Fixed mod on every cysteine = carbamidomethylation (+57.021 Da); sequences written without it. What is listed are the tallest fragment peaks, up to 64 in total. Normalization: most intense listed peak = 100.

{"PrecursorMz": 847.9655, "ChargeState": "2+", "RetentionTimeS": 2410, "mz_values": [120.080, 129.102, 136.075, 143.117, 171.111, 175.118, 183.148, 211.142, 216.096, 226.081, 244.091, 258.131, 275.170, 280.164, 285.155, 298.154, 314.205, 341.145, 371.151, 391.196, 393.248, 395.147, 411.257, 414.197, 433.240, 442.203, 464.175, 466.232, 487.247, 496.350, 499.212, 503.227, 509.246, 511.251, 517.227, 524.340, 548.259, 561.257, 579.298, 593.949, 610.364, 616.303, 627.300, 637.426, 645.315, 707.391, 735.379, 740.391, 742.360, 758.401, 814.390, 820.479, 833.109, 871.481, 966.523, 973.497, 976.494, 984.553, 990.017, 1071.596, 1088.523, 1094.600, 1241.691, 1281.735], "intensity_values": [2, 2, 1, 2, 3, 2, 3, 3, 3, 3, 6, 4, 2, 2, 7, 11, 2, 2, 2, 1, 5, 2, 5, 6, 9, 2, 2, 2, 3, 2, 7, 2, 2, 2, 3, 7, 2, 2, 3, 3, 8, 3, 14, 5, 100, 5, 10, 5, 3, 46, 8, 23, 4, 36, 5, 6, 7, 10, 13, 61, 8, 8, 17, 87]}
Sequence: AVNEPISIILPDGTQK
Match probability: 99%
Mods: none | Formula: C75H127N19O25 | Monoisotopic mass: 1693.9251 Da | Share of listed intensity explained: 70% | Protein match: threonine--tRNA ligase (PPAR00522_LOCUS19218, A0A7S0VMW3) | Residues: 68-83 | Measured neutral mass: 1693.916 Da | Order taken from the database: A1-V2, G13-T14, Q15-K16
Marked peaks: 645.315 -> y6, 1281.735 -> y12, 1071.596 -> y10, 758.401 -> y7, 871.481 -> y8, 627.300 -> y6-H2O, 984.553 -> y9, 433.240 -> y4, 499.212 -> internal PDGTQ, 524.340 -> internal PISII, 285.155 -> b3, 244.091 -> internal NE, 414.197 -> b4, 740.391 -> y7-H2O, 411.257 -> internal PISI, 637.426 -> internal PISIIL, 171.111 -> b2, 211.142 -> internal PI, 183.148 -> internal PI-CO, 226.081 -> internal NE-H2O, 216.096 -> internal NE-CO, 143.117 -> a2, 548.259 -> y5, 341.145 -> internal NEP, 129.102 -> y1-H2O, 511.251 -> b5, 314.205 -> internal ISI, 275.170 -> y2

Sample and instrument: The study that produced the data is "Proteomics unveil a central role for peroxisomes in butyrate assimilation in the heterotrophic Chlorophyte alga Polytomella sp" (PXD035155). The sample is from Polytomella sp. SAG 198.80. Sample details: strain: SAG 198.80; material: cells; medium: HAP medium with acetate (1 gC/L); time: exponential growth phase. Proteins were subjected to digestion with trypsin. The mass spectrometer used for acquisition was Q Exactive HF.